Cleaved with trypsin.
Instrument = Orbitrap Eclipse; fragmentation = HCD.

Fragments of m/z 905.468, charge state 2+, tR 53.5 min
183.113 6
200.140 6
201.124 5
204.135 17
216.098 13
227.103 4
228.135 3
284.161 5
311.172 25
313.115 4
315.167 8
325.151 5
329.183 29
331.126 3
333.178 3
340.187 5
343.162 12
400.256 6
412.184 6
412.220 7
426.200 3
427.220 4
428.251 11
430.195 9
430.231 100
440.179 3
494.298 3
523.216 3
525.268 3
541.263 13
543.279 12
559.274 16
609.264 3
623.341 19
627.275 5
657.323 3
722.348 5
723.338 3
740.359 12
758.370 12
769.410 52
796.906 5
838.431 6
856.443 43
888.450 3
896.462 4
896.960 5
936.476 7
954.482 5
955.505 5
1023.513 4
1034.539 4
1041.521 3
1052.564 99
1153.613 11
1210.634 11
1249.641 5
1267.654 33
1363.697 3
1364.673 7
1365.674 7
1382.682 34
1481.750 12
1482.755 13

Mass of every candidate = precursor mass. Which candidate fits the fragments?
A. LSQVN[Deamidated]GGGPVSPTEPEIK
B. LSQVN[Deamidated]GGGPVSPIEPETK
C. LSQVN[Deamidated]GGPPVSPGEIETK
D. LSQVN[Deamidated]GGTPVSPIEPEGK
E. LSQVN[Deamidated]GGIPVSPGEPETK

D, that is, LSQVN[Deamidated]GGTPVSPIEPEGK. The b and y ions that match come to 10 for A, 10 for B, 10 for C, 21 for D and 10 for E.

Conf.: confident, 99%
Annotation: 183.113 [b2-H2O], 200.140 [internal QV-CO], 201.124 [b2], 204.135 [y2], 216.098 [internal SQ], 227.103 [internal EP], 228.135 [internal QV], 284.161 [internal PVS], 311.172 [b3-H2O], 315.167 [y3-H2O], 329.183 [b3], 331.126 [internal N[Deamidated]GGT], 333.178 [y3], 340.187 [internal PIE], 343.162 [internal QVN[Deamidated]], 400.256 [a4], 412.220 [y4-H2O], 427.220 [internal SPIE], 428.251 [b4], 430.195 [internal SQVN[Deamidated]], 430.231 [y4], 494.298 [internal PVSPI], 525.268 [b5-H2O], 541.263 [y5-H2O], 543.279 [b5], 559.274 [y5], 623.341 [internal PVSPIE], 657.323 [b7], 740.359 [b8-H2O], 758.370 [b8], 769.410 [y7], 838.431 [y8-H2O], 856.443 [y8], 896.462 [precursor-H2O++], 896.960 [precursor-NH3++], 936.476 [b10-H2O], 954.482 [b10], 955.505 [y9], 1023.513 [b11-H2O], 1041.521 [b11], 1052.564 [y10], 1153.613 [y11], 1210.634 [y12], 1249.641 [y13-H2O], 1267.654 [y13], 1364.673 [y14-H2O], 1365.674 [y14-H2O M+1], 1382.682 [y14], 1481.750 [y15], 1482.755 [y15 M+1]